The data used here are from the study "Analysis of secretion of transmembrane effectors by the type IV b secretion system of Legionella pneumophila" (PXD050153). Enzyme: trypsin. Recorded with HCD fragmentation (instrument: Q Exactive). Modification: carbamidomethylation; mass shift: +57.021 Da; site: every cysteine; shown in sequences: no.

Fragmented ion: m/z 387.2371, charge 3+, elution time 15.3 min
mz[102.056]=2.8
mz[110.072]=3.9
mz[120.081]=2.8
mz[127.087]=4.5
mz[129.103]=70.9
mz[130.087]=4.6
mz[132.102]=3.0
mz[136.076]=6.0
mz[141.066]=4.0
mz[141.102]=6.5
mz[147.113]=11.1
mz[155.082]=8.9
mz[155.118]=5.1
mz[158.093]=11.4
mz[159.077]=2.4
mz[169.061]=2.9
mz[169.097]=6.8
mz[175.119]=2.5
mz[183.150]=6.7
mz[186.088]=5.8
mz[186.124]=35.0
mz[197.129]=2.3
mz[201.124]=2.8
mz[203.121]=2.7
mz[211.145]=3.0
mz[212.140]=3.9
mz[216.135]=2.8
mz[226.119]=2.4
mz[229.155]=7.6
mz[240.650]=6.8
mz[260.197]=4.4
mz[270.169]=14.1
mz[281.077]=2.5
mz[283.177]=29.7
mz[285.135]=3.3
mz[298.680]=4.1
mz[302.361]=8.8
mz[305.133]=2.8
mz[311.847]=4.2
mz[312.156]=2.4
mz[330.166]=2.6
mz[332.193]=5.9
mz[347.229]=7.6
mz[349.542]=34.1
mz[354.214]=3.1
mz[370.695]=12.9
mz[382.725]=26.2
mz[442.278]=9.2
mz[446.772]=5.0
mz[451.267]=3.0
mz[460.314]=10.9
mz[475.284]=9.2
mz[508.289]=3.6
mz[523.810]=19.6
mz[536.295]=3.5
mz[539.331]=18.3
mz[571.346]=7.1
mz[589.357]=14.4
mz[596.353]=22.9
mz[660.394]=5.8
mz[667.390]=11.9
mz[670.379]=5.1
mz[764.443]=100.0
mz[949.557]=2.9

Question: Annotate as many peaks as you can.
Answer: y1 +L = 132.102 | y2 +P = 229.155 | y4 +GR = 442.278 | y5 +P = 539.331 | y5++ = 270.169 | y6 +G = 596.353 | y6++ = 298.680 | y7 +A = 667.390 | y8 +P = 764.443 | y8++ = 382.725 | y9++ +K = 446.772 | y10 +G = 949.557 | y10++ = 475.284 | y11++ +P = 523.810 | y11+++ = 349.542 | b2 +LP = 211.145 | a2 = 183.150 | PAG internal = 226.119 | PGK internal = 283.177 | GKPA internal = 354.214 | PGKPA internal = 451.267 | PGKPAG internal = 508.289 | PAGPGR internal = 536.295

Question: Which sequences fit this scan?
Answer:
- LPGKPAGPGRPL: 99%